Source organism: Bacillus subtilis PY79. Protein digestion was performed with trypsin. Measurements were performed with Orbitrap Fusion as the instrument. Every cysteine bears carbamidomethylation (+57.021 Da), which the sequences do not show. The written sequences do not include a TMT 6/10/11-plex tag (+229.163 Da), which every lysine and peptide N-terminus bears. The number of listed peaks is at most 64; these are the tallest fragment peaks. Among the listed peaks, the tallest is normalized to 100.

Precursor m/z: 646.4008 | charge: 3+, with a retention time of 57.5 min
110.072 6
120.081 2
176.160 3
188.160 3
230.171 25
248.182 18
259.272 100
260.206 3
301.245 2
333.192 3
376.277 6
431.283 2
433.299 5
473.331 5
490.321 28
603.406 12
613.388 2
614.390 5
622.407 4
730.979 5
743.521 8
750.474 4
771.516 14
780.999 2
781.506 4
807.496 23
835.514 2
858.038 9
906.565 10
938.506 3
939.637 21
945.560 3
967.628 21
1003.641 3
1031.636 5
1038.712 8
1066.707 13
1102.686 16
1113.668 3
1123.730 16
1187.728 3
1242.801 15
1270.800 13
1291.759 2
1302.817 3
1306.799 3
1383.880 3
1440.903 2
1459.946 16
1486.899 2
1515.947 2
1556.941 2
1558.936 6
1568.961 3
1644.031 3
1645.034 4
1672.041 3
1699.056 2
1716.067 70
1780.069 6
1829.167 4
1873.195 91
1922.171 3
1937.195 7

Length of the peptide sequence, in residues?
12 residues in total.

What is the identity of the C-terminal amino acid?
The residue is lysine (K).

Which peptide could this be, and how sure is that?
M[Oxidation]TKPVVGFIGGK
Conf.: confident

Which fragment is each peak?
imm. F 120.081; whole tag 230.171; y1 376.277; y2 433.299; y3 490.321; y4 603.406; y5 750.474; b3-CH4SO 771.516; y11++ 780.999; y11++ M+1 781.506; y6 807.496; b3 835.514; y7 906.565; a5 1003.641; b5 1031.636; b6-CH4SO 1066.707; y9 1102.686; b7-CH4SO 1123.730; b7 1187.728; b8-CH4SO 1270.800; b9-CH4SO 1383.880; b10-CH4SO 1440.903; y10 1459.946; b10-H2O 1486.899; parent 1937.195

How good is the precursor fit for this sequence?
The calculated m/z comes out at 646.4002, for an error of +0.9 ppm.

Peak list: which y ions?
y1, y2, y3, y4, y5, y6, y7, y9, y10 and y11.

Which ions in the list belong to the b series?
b3, b5 and b7.